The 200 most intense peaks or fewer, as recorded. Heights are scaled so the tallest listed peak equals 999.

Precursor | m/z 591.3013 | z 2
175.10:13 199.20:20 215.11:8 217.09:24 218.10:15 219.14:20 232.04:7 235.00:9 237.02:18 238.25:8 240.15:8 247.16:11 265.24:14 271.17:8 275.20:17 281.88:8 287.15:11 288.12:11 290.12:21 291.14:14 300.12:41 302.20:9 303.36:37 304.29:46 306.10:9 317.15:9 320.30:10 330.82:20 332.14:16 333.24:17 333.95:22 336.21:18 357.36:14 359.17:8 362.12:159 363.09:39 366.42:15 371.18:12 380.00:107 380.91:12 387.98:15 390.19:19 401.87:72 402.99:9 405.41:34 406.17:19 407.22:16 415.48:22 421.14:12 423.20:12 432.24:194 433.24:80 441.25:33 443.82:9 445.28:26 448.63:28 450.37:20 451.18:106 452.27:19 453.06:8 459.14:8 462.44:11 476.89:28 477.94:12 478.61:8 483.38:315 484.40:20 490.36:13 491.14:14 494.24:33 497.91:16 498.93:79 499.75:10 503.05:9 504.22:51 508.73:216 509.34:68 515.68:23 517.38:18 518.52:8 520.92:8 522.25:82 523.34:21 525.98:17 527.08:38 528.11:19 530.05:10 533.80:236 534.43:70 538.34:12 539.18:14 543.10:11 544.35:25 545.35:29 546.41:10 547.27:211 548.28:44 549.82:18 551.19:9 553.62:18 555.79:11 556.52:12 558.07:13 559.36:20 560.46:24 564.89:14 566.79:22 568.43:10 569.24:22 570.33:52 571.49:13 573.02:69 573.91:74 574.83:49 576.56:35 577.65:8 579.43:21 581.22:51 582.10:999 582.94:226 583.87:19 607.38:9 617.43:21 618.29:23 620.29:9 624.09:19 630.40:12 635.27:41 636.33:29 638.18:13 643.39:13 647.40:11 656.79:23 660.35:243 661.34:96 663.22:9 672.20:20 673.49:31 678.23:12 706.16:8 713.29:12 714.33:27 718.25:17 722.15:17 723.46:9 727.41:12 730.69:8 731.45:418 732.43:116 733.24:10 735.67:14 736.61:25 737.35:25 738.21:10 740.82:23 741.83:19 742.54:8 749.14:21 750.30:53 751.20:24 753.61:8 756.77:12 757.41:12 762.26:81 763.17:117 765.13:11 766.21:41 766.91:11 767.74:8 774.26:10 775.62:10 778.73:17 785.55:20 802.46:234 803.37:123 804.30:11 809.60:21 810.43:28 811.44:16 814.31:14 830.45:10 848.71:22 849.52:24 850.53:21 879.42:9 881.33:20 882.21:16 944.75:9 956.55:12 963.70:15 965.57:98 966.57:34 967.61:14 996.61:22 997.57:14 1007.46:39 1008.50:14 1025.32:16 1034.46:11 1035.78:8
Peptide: DTYAALDKER
Confidence: very strong, 99%
Monoisotopic mass: 1180.5724 Da
Intensity explained: 53%
Bond coverage: 9 of 9
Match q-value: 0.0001
Explained peaks: 217.09 = b2; 304.29 = y2; 362.12 = b3-H2O; 363.09 = b3-H2O M+1; 380.00 = b3; 380.91 = b3 M+1; 432.24 = y3; 451.18 = b4; 452.27 = b4 M+1; 483.38 = y8^2+; 494.24 = a5; 504.22 = b5-H2O; 522.25 = b5; 523.34 = b5 M+1; 533.80 = y9^2+; 547.27 = y4; 548.28 = y4 M+1; 582.10 = precursor-H2O^2+; 635.27 = b6; 660.35 = y5; 661.34 = y5 M+1; 714.33 = y6-NH3; 731.45 = y6; 732.43 = y6 M+1; 750.30 = b7; 751.20 = b7 M+1; 802.46 = y7; 803.37 = y7 M+1; 965.57 = y8; 966.57 = y8 M+1; 1007.46 = b9; 1008.50 = b9 M+1

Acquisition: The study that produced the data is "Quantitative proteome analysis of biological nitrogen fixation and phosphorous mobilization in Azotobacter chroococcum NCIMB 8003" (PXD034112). Experimental condition: organism: Azotobacter chroococcum; strain: NCIMB 8003; material: cells. Proteins were digested with trypsin. The fragmentation method was CID, and the measurements were made on Orbitrap Fusion. Fragment m/z values are accurate only to about 0.5.